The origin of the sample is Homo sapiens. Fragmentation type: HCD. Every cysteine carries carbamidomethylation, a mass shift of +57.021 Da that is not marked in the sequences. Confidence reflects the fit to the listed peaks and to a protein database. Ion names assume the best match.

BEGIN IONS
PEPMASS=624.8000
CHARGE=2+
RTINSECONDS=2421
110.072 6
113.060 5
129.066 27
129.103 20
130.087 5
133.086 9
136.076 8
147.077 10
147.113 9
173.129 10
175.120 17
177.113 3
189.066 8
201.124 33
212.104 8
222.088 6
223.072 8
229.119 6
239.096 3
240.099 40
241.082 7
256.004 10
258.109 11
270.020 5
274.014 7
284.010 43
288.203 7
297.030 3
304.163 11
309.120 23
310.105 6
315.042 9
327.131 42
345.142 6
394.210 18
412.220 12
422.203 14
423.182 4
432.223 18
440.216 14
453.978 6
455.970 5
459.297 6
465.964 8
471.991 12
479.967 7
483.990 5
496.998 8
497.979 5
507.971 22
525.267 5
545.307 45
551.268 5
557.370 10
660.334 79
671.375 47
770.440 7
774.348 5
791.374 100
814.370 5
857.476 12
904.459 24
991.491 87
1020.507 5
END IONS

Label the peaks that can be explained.
y1+ 175.120
y2+ 304.163
y3+ 432.223
y4+ 545.307
y5+ 660.334
y6+ 791.374
y7+ 904.459
y8+ 991.491
b2+ 258.109
b3+ 345.142
y6-NH3+ 774.348
y9-H2O++ 551.268
b2-H2O+ 240.099
b2-NH3+ 241.082
b3-H2O+ 327.131
b4-H2O+ 440.216
SL-CO internal 173.129
SL internal 201.124
DL internal 229.119

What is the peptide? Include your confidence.
EQSLMDLQER
Reliability: 0.99

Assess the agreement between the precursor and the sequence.
m/z calculated: 624.7981. Resulting error: +3.1 ppm.

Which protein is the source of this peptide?
Stromal interaction molecule 2 (STIM2, Q9P246), residues 259 to 268.

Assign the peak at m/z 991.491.
The ion observed at m/z 991.491 is y8+. It represents the last 8 residues (SLMDLQER), charge 1+.